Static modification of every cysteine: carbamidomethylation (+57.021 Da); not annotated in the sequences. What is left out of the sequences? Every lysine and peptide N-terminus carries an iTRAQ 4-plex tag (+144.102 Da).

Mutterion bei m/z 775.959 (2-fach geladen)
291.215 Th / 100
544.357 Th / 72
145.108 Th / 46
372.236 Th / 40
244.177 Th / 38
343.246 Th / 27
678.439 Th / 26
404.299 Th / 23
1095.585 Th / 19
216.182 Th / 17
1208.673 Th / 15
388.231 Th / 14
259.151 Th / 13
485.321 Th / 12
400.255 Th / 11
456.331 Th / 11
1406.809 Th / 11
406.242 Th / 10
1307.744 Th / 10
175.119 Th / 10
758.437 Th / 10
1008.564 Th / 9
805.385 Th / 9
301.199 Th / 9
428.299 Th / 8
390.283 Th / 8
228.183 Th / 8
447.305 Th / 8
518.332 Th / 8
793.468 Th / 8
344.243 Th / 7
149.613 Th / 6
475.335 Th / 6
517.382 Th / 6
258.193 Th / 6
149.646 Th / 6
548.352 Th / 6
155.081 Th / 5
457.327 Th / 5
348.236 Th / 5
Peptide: VVLSSQDKDK (0.99)
Modified residues: only the fixed ones | Molecular formula: C59[13C]9H119N16[15N]3O21 | Theoretical neutral mass: 1549.9041 Da | Explained intensity: 53% | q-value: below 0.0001 | Measured neutral mass: 1549.903 Da | Residues whose order the peaks leave open: S5-Q6
Identified fragments: 291.22 y1+, 145.11 cleaved tag, 244.18 b1+, 343.25 b2+, 678.44 y3+, 1095.59 y7+, 216.18 a1+, 1208.67 y8+, 388.23 y2-H2O+, 456.33 b3+, 406.24 y2+, 1307.74 y9+, 1008.56 y6+, 793.47 y4+

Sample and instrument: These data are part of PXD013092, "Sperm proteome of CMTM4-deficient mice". In terms of species, the sample is from Mus musculus. Experimental condition: material: sperm; itraq mix: Cmtm4 knockout and wild type. Proteins were cut into peptides with trypsin. MS instrument: Q Exactive.